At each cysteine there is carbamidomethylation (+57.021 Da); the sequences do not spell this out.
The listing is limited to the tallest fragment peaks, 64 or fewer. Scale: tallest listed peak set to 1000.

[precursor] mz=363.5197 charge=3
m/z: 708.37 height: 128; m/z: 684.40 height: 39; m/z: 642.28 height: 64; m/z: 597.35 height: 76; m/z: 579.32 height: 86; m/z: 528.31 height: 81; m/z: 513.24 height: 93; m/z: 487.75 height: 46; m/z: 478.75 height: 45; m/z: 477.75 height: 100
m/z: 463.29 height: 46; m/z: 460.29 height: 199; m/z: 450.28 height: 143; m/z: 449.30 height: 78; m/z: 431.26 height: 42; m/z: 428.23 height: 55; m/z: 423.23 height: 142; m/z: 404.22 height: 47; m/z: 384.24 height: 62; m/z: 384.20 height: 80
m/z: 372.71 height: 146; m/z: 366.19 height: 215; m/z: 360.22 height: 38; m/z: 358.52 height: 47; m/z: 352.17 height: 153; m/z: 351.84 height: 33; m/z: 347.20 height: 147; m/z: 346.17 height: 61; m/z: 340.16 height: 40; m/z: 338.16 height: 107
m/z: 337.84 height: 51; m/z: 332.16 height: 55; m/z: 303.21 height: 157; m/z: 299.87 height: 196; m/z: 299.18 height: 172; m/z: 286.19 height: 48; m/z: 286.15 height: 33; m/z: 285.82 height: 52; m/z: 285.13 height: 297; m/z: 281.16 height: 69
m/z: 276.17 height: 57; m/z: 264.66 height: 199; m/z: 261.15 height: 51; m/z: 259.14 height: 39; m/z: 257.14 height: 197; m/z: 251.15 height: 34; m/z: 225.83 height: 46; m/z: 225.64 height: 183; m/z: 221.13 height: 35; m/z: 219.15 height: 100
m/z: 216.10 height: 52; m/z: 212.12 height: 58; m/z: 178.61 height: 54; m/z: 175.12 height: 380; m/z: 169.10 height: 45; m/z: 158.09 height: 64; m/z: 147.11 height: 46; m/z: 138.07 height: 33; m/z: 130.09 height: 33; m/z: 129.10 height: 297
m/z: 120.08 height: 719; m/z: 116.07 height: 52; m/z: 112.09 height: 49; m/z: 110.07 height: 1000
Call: NETFHLATR [very strong, 99%]
Calculated mass: 1087.5411 Da
Precursor mass error: -3.5 ppm
Bond coverage: 8 of 8
Protein: Protein polybromo-1 (PBRM1, Q86U86)
Protein positions: 1002-1010
Organism: Homo sapiens
Measured neutral mass: 1087.537 Da
Order taken from the database: none
Matched peaks: [(175.12, "y1"), (276.17, "y2"), (347.20, "y3"), (460.29, "y4"), (597.35, "y5"), (299.18, "y5++"), (372.71, "y6++"), (423.23, "y7++"), (487.75, "y8++"), (158.09, "y1-NH3"), (259.14, "y2-NH3"), (478.75, "y8-H2O++"), (216.10, "a2"), (251.15, "int HL"), (257.14, "int FH-CO"), (285.13, "int FH"), (110.07, "immonium H"), (112.09, "immonium R-NH3"), (120.08, "immonium F")]

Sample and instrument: Species of origin: Homo sapiens. Structural study of the recombinant 13-subunit human PBAF chromatin remodeling complex bound to an in vitro acetylated nucleosome in the ADP-BeF3 state. Cross-linking mass spectrometry of the PBAF-nucleosome complex supported cryo-EM model building; the three runs are repeat injections of one cross-linked sample. Sample conditions: strain: Expi293F; material: purified recombinant PBAF complex bound to acetylated nucleosome; treatment: DSS cross-linking with ADP-BeF3. Digestion was done with trypsin. The measurements used Q Exactive as the mass spectrometer and HCD for fragmentation.